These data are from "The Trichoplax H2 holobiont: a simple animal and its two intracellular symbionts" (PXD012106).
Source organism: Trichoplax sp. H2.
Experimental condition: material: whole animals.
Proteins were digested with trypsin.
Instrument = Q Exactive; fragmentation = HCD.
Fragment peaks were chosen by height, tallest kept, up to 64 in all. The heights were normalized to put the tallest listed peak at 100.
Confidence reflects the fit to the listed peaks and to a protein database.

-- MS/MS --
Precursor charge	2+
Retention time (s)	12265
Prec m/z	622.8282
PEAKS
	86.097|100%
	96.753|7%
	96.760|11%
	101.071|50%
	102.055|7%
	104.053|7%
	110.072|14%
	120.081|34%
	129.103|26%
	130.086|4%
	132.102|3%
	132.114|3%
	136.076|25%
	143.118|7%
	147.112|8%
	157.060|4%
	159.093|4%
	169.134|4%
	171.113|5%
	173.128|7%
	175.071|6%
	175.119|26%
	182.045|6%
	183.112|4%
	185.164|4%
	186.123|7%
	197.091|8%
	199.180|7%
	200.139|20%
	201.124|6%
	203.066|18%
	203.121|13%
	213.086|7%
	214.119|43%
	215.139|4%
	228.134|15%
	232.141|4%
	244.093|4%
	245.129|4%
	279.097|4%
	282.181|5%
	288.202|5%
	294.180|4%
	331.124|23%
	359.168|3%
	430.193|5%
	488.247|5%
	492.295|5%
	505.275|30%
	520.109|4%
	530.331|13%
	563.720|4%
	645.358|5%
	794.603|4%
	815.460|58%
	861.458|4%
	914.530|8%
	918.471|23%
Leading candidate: SDQVGLDEIIR [0.99]
Monoisotopic mass: 1243.6408 Da
Error: +0.8 ppm
Cleavages seen: 7 of 10
From protein: Prostaglandin E synthase 2 (TRIADDRAFT_63654, B3RP64)
Position in protein: 184-194
Measured neutral mass: 1243.642 Da
Order taken from the database: S1-D2, G5-L6, E8-I9
Annotated peaks:
mz,ion
86.10,L/I immonium
101.07,Q immonium
102.06,E immonium
175.07,a2
175.12,y1
203.07,b2
288.20,y2
331.12,b3
430.19,b4
530.33,y4
645.36,y5
815.46,y7
914.53,y8